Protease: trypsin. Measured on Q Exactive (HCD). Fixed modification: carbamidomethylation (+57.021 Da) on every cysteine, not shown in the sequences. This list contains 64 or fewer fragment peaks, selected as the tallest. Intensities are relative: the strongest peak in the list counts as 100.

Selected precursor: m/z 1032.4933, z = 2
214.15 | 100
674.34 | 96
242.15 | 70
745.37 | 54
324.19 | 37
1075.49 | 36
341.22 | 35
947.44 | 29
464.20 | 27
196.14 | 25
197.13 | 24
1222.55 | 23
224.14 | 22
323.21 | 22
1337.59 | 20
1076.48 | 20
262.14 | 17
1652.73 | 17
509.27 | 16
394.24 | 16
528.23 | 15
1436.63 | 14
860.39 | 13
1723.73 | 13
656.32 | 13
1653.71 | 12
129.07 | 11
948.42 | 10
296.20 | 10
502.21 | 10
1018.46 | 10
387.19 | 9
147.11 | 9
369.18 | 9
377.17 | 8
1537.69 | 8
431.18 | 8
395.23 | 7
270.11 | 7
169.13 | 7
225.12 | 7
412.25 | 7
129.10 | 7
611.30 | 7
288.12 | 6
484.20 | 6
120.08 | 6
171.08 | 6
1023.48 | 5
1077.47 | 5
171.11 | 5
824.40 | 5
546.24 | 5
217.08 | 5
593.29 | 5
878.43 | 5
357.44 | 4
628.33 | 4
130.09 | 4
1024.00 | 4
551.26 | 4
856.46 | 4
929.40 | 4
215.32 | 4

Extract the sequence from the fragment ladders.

The precursor is at m/z 1032.4933, its charge is 2+, and its neutral mass is 2062.972 Da.

Take water plus a proton (19.018) as the start and read the y series from the C-terminus:
y1 147.11: +128.09 = K
y2 262.14: +115.03 = D
y3 377.17: +115.03 = D
y4 464.20: +87.03 = S
y6 674.34: +210.14 = maybe L/I + P; order not shown
y7 745.37: +71.03 = A
y8 860.39: +115.02 = D
y9 947.44: +87.05 = S
y10 1018.46: +71.02 = A
y11 1075.49: +57.03 = G
y12 1222.55: +147.06 = F
y13 1337.59: +115.04 = D
y ion 1652.73: +315.14 = maybe E + W; order not shown
Step from the last y ion to MH+: 411.25 = an open gap

b series, N-terminal end first, starting from the mass of a proton (1.007):
b2 242.15: +241.14 = maybe L/I + Q; order not shown
b3 341.22: +99.07 = V
b4 412.25: +71.03 = A
b6 628.33: +216.08 = maybe D + T, or E + S; order not shown

Between the cleavages of b 628.33 and y 1337.59, by the precursor mass: 99.07 = V

Partial sequence: [gap 241.14]VA[gap 216.08]VDFGASDA[gap 210.14]SDDK.

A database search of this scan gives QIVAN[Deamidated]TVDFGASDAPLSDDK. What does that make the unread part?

Gap 241.14 -> QI (241.143)
Gap 216.08 -> N[Deamidated]T (216.075)
Gap 210.14 -> PL (210.137)
Whole peptide: calculated 2062.969 Da, measured 2062.972.

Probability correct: 0.99
Fragment annotation: {"147.11": "y1", "262.14": "y2", "377.17": "y3", "464.20": "y4", "674.34": "y6", "745.37": "y7", "860.39": "y8", "947.44": "y9", "1018.46": "y10", "1075.49": "y11", "1222.55": "y12", "1337.59": "y13", "1436.63": "y14", "1537.69": "y15", "1652.73": "y16", "1723.73": "y17", "242.15": "b2", "341.22": "b3", "412.25": "b4", "628.33": "b6", "129.10": "y1-H2O", "130.09": "y1-NH3", "656.32": "y6-H2O", "929.40": "y9-H2O", "224.14": "b2-H2O", "225.12": "b2-NH3", "323.21": "b3-H2O", "324.19": "b3-NH3", "394.24": "b4-H2O", "395.23": "b4-NH3", "509.27": "b5-H2O", "611.30": "b6-NH3", "824.40": "b8-H2O", "214.15": "a2", "1023.48": "precursor-H2O^2", "1024.00": "precursor-NH3^2", "129.07": "int. GA", "171.11": "int. VA", "217.08": "int. N[Deamidated]T", "270.11": "int. AN[Deamidated]T-H2O", "288.12": "int. AN[Deamidated]T", "387.19": "int. VAN[Deamidated]T", "431.18": "int. N[Deamidated]TVD", "528.23": "int. PLSDD", "120.08": "F immonium"}